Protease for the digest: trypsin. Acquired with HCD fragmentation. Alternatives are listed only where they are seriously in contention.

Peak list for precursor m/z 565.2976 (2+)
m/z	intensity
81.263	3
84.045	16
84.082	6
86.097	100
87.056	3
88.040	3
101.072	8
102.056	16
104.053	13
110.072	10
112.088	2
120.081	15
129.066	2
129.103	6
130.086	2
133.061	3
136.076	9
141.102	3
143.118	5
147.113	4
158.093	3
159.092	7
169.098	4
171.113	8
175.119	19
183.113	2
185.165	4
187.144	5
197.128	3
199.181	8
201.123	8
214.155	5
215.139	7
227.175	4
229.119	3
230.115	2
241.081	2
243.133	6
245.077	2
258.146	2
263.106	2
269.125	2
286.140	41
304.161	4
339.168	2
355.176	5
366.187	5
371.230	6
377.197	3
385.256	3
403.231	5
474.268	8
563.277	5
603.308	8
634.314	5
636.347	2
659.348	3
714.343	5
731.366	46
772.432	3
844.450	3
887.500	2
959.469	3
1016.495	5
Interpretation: LGDLPAWMAR [0.99]
Chemical formula: C51H80N14O13S
Bond coverage: 8 of 9
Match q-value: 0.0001
Assignments: immonium L/I (86.097); immonium D (88.040); immonium M (104.053); immonium R-NH3 (112.088); int PA-CO (141.102); a2 (143.118); y1-NH3 (158.093); immonium W (159.092); int PA (169.098); b2 (171.113); y1 (175.119); int DL-CO (201.123); int DL (229.119); a3 (258.146); b3 (286.140); int PAW (355.176); y6++ (366.187); y3 (377.197); y4 (563.277); y5 (634.314); y6-NH3 (714.343); y6 (731.366); y7 (844.450); y8 (959.469); y9 (1016.495)